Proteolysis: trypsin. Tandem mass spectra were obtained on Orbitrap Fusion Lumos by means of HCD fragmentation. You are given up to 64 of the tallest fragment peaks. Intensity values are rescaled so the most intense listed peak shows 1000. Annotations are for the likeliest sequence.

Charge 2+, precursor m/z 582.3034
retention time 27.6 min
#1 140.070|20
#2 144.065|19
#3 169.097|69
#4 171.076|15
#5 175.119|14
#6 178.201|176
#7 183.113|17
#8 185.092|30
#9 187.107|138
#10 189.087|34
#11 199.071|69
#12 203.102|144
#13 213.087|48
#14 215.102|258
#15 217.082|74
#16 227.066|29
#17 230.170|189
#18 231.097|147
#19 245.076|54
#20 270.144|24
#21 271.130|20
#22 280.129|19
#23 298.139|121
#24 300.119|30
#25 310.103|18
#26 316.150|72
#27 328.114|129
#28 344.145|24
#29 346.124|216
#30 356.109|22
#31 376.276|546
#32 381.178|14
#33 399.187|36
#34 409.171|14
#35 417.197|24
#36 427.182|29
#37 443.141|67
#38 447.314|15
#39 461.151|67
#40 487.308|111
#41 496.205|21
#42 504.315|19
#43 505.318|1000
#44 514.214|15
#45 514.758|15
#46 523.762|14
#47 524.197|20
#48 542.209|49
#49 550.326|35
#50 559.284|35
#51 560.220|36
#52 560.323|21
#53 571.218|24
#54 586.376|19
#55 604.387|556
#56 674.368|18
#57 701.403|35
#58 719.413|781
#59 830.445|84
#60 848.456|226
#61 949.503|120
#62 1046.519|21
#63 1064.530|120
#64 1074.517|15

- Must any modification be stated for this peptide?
  Yes. Present: a TMT 6/10/11-plex tag on K8.

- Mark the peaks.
  376.276: y_1 +K[TMT6plex]; 505.318: y_2 +E; 604.387: y_3 +V; 719.413: y_4 +D; 848.456: y_5 +E; 949.503: y_6 +T; 1064.530: y_7 +D; 215.102: b_2 +VD; 316.150: b_3 +T; 560.220: b_5 +ED; 487.308: y_2-H2O; 586.376: y_3-H2O; 701.403: y_4-H2O; 830.445: y_5-H2O; 1046.519: y_7-H2O; 523.762: y_7-H2O^2+; 298.139: b_3-H2O; 427.182: b_4-H2O; 542.209: b_5-H2O; 187.107: a_2; 189.087: internal DT-CO; 199.071: internal DT-H2O; 203.102: internal TE-CO; 213.087: internal TE-H2O; 217.082: internal DT; 227.066: internal ED-H2O; 231.097: internal TE; 245.076: internal ED; 328.114: internal DTE-H2O; 344.145: internal EDV; 346.124: internal DTE; 461.151: internal DTED; 230.170: cleaved tag

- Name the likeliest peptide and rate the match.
  VDTEDVEK[TMT6plex]
Est. probability: 99%
Could also be: none

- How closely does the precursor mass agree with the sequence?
  That is an error of +0.2 ppm, since the calculated m/z is 582.3033.

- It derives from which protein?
  SUMO-activating enzyme subunit 1 (Sae1, Q9R1T2), residues 114 to 121.

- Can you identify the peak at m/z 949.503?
  m/z 949.503 represents y_6, namely the last 6 residues (TEDVEK), charge 1+.